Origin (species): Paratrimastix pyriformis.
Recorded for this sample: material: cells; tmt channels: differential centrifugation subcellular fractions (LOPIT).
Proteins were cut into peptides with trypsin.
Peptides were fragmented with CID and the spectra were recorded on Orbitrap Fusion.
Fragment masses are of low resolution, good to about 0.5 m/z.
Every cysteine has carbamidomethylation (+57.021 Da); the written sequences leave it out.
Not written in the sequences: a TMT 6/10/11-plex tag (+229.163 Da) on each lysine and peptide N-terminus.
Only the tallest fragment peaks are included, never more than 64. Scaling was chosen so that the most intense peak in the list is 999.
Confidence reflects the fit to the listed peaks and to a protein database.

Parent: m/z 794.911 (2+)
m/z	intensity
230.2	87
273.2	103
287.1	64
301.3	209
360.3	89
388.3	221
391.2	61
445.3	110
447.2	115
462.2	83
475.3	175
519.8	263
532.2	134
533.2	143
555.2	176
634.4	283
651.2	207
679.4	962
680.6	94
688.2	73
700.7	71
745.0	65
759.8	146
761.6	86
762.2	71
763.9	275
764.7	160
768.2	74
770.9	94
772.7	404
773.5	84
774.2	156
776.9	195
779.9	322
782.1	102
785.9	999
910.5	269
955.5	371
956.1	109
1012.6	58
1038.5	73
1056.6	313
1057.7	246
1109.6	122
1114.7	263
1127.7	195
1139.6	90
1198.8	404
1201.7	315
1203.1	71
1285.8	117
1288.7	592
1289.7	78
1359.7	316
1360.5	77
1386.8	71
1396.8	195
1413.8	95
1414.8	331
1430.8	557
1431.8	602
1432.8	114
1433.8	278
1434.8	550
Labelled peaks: y3 +SER = 391.2 | y4 +A = 462.2 | y6 +TA = 634.4 | y8 +LY = 910.5 | y10 +GF = 1114.7 | y11 +S = 1201.7 | y12 +S = 1288.7 | b1 +A = 301.3 | b2 +S = 388.3 | b3 +S = 475.3 | b5 +GF = 679.4 | b7 +LY = 955.5 | b8 +T = 1056.6 | b9 +A = 1127.7 | b10 +A = 1198.8 | b11 +S = 1285.8 | b12 +E = 1414.8 | y2-NH3 = 287.1 | y4-NH3 = 445.3 | b8-H2O = 1038.5 | b9-H2O = 1109.6 | b12-H2O = 1396.8 | a1 = 273.2 | a2 = 360.3 | a12 = 1386.8 | parent-H2O++ = 785.9 | y12 isotope = 1289.7
Peptide candidates:
  ASSGFLYTAASER, confident
Modifications: only the fixed ones
Molecular formula: C67[13C]4H110N17[15N]O23
Calculated monoisotopic mass: 1587.8096 Da
Matched intensity: 51%
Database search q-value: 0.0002
Observed mass: 1587.807 Da
Residues the ladder does not order: G4-F5, L6-Y7